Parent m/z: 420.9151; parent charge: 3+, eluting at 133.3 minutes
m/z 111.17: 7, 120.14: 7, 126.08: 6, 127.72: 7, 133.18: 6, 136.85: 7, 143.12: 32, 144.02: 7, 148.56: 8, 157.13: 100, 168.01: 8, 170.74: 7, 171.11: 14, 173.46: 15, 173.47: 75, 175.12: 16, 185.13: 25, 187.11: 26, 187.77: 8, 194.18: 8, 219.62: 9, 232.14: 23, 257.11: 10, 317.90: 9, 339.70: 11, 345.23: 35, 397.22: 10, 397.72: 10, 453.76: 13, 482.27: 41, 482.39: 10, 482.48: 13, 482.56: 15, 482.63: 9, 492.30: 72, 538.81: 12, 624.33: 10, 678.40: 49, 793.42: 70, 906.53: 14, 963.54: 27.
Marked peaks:
int LG-28	143.12
a2	157.13
int LG	171.11
y1	175.12
b2	185.13
y2	232.14
y5^2+	339.70
y3	345.23
y6^2+	397.22
y7^2+	453.76
y8^2+	482.27
y4	492.30
y9^2+	538.81
y5	678.40
y6	793.42
y8	963.54
ID: ALLGLDK(cm)FLGR
Confidence: leaning
Neutral mass: 1259.723 Da

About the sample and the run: The sample was obtained from Homo sapiens. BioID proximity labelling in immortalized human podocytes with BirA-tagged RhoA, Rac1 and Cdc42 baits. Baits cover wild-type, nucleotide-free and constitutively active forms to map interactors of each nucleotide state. Protease for the digest: trypsin. Acquired on Orbitrap Fusion.